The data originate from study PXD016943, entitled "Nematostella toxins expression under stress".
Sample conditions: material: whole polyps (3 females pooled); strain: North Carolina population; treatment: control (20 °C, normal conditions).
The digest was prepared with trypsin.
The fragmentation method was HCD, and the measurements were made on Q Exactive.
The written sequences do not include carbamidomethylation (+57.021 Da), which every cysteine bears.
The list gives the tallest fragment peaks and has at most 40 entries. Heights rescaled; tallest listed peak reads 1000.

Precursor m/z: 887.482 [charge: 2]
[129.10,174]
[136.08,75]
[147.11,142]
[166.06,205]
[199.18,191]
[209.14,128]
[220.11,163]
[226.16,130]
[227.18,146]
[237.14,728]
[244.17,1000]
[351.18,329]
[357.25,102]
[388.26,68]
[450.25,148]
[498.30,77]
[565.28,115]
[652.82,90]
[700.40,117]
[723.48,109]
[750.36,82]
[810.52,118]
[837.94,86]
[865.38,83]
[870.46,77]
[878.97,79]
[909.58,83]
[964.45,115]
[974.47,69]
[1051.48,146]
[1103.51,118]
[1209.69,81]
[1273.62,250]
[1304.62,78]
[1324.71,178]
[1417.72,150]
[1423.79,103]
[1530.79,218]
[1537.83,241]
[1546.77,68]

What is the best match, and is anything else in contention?
- VHNVDNADVSPVGLIPK	secure

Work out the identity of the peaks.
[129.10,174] y(1)-H2O
[136.08,75] ?
[147.11,142] y(1)
[166.06,205] ?
[199.18,191] int LI-CO
[209.14,128] a(2)
[220.11,163] ?
[226.16,130] y(2)-H2O
[227.18,146] int LI
[237.14,728] b(2)
[244.17,1000] y(2)
[351.18,329] b(3)
[357.25,102] y(3)
[388.26,68] ?
[450.25,148] b(4)
[498.30,77] ?
[565.28,115] b(5)
[652.82,90] b(13) 2+
[700.40,117] ?
[723.48,109] y(7)
[750.36,82] b(7)
[810.52,118] y(8)
[837.94,86] y(16) 2+
[865.38,83] b(8)
[870.46,77] ?
[878.97,79] prec-NH3 2+
[909.58,83] y(9)
[964.45,115] b(9)
[974.47,69] ?
[1051.48,146] b(10)
[1103.51,118] ?
[1209.69,81] y(12)
[1273.62,250] ?
[1304.62,78] b(13)
[1324.71,178] y(13)
[1417.72,150] b(14)
[1423.79,103] y(14)
[1530.79,218] b(15)
[1537.83,241] y(15)
[1546.77,68] ?

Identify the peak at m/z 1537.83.
Ion: y(15). m/z: 1537.83. Corresponds to the last 15 residues (NVDNADVSPVGLIPK), charge 1+.